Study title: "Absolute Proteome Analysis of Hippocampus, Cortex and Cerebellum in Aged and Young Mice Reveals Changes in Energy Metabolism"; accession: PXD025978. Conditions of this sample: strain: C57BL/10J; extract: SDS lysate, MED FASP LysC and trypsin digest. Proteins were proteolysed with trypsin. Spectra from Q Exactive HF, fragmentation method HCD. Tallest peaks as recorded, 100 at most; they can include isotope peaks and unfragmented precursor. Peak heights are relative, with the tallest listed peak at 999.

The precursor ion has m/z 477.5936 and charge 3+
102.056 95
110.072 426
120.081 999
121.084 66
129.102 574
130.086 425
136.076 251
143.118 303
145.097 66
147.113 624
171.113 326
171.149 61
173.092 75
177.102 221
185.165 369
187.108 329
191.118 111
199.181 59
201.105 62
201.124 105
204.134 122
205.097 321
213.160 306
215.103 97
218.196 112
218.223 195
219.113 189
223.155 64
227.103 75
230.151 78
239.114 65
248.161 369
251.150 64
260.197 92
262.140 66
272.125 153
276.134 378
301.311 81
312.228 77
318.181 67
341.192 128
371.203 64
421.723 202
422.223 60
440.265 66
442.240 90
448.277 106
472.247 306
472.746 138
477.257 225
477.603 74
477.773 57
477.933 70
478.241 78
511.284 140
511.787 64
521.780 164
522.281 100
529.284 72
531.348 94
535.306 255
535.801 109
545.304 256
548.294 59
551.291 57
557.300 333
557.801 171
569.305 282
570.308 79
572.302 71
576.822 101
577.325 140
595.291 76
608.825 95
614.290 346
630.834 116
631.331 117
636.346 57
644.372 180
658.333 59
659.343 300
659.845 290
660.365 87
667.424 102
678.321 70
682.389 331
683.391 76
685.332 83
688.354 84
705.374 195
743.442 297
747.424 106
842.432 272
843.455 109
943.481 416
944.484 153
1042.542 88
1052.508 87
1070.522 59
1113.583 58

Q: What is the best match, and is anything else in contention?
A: LGFAVTHQESITK
Assignment confidence: 99%
Other candidates: none in contention

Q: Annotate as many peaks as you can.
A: 120.081 F immonium; 147.113 y1; 129.102 y1-H2O; 110.072 H immonium; 130.086 y1-NH3; 943.481 y8; 276.134 internal GFA; 248.161 y2; 557.300 y10++; 171.113 b2; 205.097 internal GF; 472.247 y8++; 143.118 a2; 659.343 y12++; 659.845 y12++ 13C; 842.432 y7; 177.102 internal GF-CO; 421.723 y7++; 705.374 y6; 219.113 internal FA; 557.801 y10++ 13C; 521.780 y9++; 944.484 y8 13C; 577.325 y5; 472.746 y8++ 13C; 631.331 y11++ 13C; 630.834 y11++; 191.118 internal FA-CO; 448.277 y4; 201.124 internal VT; 522.281 y9++ 13C; 102.056 E immonium; 1042.542 y9; 1052.508 b10-H2O; 688.354 y6-NH3; 230.151 y2-H2O; 318.181 b3; 121.084 F immonium 13C; 239.114 internal TH; 371.203 b4-H2O; 422.223 y7++ 13C; 548.294 y10-H2O++; 1070.522 b10; 1113.583 y10
Likely also present: LVVVGAGGVGK, charge 2, m/z 478.30; its peaks: 204.134 y2; 213.160 b2; 312.228 b3; 545.304 y7; 644.372 y8; 743.442 y9